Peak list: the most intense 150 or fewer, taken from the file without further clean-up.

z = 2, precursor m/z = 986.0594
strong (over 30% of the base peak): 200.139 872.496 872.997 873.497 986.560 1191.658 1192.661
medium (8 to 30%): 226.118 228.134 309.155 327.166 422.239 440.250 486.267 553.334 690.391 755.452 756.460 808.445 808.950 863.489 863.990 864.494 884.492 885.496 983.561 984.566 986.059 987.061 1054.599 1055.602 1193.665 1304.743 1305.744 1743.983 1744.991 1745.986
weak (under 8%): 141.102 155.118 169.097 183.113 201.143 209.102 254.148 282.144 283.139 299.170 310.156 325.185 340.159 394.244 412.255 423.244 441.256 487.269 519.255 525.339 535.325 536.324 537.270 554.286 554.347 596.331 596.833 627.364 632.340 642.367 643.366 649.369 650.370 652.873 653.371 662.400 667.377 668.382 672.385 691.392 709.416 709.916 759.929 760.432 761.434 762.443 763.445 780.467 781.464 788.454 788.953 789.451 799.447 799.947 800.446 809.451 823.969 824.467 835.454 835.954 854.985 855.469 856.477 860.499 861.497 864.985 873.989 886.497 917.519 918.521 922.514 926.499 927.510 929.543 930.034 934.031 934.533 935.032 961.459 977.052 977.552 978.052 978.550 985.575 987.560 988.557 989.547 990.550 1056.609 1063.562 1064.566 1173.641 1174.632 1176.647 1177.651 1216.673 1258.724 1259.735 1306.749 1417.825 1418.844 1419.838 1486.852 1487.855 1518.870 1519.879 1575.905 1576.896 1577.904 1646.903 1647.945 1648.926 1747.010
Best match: NIPAGTLIHAVELRPGGGAK
Match confidence: 0.99
Modified residues: none | Formula: C87H147N27O25 | Calculated mass: 1970.1061 Da | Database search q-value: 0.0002 | From protein: Large ribosomal subunit protein uL2 (rplB, P9WHA5) | Measured neutral mass: 1970.104 Da
Annotation:
y6 486.267
y7 642.367
y8 755.452
y9 884.492
y10 983.561
y11 1054.599
y12 1191.658
y12(2+) 596.331
y13 1304.743
y13(2+) 652.873
y14 1417.825
y14(2+) 709.416
y15 1518.870
y16 1575.905
y16(2+) 788.454
y17(2+) 823.969
y18 1743.983
y18(2+) 872.496
b2 228.134
b3 325.185
b7 667.377
b8 780.467
b9 917.519
b10 988.557
b12 1216.673
y12-H2O 1173.641
y12-NH3 1174.632
y18-H2O(2+) 863.489
y18-NH3(2+) 863.990
b6-NH3 537.270
b7-H2O 649.369
a2 200.139
parent-H2O(2+) 977.052
parent-NH3(2+) 977.552
parent(2+) 986.059
int(PA-CO) 141.102
int(PA) 169.097
int(HA) 209.102
int(PAG) 226.118
int(PAGT) 327.166
int(PGGGA) 340.159
int(PAGTL) 440.250
int(PAGTLI) 553.334
a2 isotope 201.143
int(PAGTL) isotope 441.256
y6 isotope 487.269
int(PAGTLI) isotope 554.347
y12(2+) isotope 596.833
y7 isotope 643.366
b7-H2O isotope 650.370
y13(2+) isotope 653.371
b7 isotope 668.382
y14(2+) isotope 709.916
y8 isotope 756.460
b8 isotope 781.464
y16(2+) isotope 788.953
y16(2+) 2nd isotope 789.451
y17(2+) isotope 824.467
y18-NH3(2+) isotope 864.494
y18-NH3(2+) 2nd isotope 864.985
y18(2+) isotope 872.997
y18(2+) 2nd isotope 873.497
y18(2+) 3rd isotope 873.989
y9 isotope 885.496
y9 2nd isotope 886.497
b9 isotope 918.521
parent-NH3(2+) isotope 978.052
parent-NH3(2+) 2nd isotope 978.550
y10 isotope 984.566
y10 2nd isotope 985.575
parent(2+) isotope 986.560
parent(2+) 2nd isotope 987.061
parent(2+) 3rd isotope 987.560
y11 isotope 1055.602
y11 2nd isotope 1056.609
y12 isotope 1192.661
y12 2nd isotope 1193.665
y13 isotope 1305.744
y13 2nd isotope 1306.749
y14 isotope 1418.844
y14 2nd isotope 1419.838
y15 isotope 1519.879
y16 isotope 1576.896
y16 2nd isotope 1577.904
y18 isotope 1744.991
y18 2nd isotope 1745.986
y18 3rd isotope 1747.010

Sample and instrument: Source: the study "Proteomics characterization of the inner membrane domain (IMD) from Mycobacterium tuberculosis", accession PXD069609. Source organism: Mycobacterium tuberculosis TBR27. Sample conditions: material: inner membrane domain fraction; medium: Middlebrook 7H9 with OADC. The peptides result from digestion with trypsin. The mass spectrometer was Q Exactive.